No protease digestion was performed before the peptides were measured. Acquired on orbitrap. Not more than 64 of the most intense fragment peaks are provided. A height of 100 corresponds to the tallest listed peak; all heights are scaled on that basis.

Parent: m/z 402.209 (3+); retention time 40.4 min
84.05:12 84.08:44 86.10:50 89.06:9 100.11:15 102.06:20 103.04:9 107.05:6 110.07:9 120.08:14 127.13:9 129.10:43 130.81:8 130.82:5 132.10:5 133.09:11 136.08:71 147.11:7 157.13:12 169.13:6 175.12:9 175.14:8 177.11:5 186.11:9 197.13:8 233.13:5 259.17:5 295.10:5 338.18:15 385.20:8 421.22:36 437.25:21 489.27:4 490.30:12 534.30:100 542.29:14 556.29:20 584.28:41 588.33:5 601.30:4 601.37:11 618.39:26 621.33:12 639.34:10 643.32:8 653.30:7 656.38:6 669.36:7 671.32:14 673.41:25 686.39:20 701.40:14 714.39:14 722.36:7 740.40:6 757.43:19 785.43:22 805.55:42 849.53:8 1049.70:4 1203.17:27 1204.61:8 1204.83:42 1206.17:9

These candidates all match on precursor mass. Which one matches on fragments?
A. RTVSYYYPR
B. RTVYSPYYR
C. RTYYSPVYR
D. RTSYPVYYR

Chosen: C (RTYYSPVYR).

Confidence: 99%
Interpreted peaks: 136.08 [imm Y]; 175.12 [y1]; 338.18 [y2]; 421.22 [b3]; 437.25 [y3]; 534.30 [y4]; 556.29 [a4]; 584.28 [b4]; 621.33 [y5]; 643.32 [a5]; 653.30 [b5-18]; 671.32 [b5]; 1204.61 [prec]